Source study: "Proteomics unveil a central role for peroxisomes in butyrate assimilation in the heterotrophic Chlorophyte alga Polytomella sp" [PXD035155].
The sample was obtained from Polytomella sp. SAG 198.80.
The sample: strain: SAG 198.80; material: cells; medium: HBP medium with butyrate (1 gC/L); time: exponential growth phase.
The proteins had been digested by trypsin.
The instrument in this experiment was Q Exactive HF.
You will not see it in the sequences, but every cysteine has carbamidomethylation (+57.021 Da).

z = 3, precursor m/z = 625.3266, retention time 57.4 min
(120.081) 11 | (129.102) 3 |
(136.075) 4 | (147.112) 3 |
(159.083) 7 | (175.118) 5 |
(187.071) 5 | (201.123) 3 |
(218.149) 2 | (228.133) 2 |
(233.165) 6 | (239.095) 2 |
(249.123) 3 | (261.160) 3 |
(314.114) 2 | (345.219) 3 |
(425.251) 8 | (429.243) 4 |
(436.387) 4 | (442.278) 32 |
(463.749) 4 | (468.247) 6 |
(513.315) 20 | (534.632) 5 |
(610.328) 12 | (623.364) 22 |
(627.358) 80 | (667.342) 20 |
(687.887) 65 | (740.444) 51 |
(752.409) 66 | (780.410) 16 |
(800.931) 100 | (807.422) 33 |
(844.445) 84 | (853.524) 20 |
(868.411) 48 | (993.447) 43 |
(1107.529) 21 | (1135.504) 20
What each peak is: [(175.118, "y1 +R"), (345.219, "y3 +GL"), (442.278, "y4 +P"), (513.315, "y5 +A"), (627.358, "y6 +N"), (740.444, "y7 +L"), (853.524, "y8 +L"), (687.887, "y13++"), (752.409, "y14++ +E"), (800.931, "y15++ +P"), (844.445, "y16++ +S"), (187.071, "b2 +GE"), (425.251, "y4-NH3"), (610.328, "y6-NH3"), (201.123, "int(SI)"), (228.133, "int(LN)")]
Assignment: GESPEEVASILLNAPGLR plus a sodium ion in place of a proton (+21.982 Da), site not determined 90%